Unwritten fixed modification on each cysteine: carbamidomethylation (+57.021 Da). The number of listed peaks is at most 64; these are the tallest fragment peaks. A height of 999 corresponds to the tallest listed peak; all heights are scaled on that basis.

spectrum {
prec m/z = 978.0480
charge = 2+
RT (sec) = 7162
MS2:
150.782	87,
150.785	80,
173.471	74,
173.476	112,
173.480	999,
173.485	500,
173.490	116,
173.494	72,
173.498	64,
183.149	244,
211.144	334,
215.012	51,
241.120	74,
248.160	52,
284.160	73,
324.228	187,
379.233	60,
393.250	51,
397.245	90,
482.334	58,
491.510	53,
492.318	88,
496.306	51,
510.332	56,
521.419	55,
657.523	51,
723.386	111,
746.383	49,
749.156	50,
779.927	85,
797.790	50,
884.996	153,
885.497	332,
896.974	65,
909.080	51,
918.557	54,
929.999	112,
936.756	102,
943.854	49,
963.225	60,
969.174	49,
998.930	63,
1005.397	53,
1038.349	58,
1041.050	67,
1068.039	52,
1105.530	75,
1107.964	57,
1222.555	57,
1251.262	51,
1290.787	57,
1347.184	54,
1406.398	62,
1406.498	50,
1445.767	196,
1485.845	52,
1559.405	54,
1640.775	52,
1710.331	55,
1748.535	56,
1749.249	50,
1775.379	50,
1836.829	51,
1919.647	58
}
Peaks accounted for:
248.16,y2 +TK
1445.77,y13
723.39,y13++
779.93,y14++ +L
885.00,y16++ +PI
284.16,b3 +SVP
397.25,b4 +I
510.33,b5 +L
379.23,b4-H2O
492.32,b5-H2O
482.33,a5
Putative IDs: {"SVPILPISGW(+31.99)LGDNLITK": 0.30}

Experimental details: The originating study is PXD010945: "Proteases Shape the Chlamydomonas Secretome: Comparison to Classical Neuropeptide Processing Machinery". The sample was prepared from Chlamydomonas reinhardtii. Recorded for this sample: material: soluble secretome of mating gametes; extract: SDS-PAGE gel slice, tryptic digest. Digestion enzyme: trypsin. Instrument: Orbitrap Fusion; fragmentation: HCD.